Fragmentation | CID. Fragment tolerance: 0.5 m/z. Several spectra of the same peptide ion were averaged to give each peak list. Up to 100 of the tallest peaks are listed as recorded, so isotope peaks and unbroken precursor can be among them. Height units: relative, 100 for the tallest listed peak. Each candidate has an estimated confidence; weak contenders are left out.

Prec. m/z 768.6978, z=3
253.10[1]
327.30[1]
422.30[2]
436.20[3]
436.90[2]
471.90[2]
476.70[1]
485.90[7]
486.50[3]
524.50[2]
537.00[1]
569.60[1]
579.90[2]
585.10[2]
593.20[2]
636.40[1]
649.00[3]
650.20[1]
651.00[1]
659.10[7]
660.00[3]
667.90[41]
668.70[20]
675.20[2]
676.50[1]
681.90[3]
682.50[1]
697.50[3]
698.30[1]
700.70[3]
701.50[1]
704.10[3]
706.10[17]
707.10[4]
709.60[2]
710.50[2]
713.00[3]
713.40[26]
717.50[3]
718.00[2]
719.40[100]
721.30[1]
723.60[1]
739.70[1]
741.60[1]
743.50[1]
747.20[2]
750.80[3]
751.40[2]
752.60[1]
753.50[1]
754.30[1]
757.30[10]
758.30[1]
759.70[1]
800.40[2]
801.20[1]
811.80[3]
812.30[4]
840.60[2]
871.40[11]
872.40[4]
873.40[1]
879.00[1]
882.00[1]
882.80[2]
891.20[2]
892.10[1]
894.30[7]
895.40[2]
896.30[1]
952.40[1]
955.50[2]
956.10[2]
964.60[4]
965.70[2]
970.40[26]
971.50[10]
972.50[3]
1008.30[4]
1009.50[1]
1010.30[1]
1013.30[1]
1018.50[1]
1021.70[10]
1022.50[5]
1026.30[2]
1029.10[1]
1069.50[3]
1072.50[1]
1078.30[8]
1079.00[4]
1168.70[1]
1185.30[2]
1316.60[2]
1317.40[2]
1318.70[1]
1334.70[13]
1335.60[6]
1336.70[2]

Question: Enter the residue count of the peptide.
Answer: The peptide is 21 residues long.

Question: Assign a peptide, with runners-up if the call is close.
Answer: DHPFGFVAVPTKNPDGTM[Oxidation]NLM - 98%

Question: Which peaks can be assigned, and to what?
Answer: 719.40: b20+++ | 667.90: y12++ | 970.40: b9 | 713.40: b20-NH3+++ or b20-H2O+++ | 706.10: b13++ | 1334.70: y12 | 871.40: b8 | 1021.70: b19++ | 971.50: b9 isotope | 485.90: b9++ | 894.30: y8 | 1335.60: y12 isotope | 872.40: b8 isotope | 964.60: b18++ | 1008.30: y9 | 649.00: b12++ | 811.80: b15++ | 436.20: b8++ | 717.50: y13++ | 800.40: b7 | 895.40: y8 isotope

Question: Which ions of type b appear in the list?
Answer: b7, b8, b9, b12, b13, b15, b18, b19 and b20.

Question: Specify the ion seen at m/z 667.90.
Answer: The annotation at m/z 667.90 is y12++, which stands for the last 12 residues (PTKNPDGTMNLM), charge 2+.

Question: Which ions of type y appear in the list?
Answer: y8, y9, y12 and y13.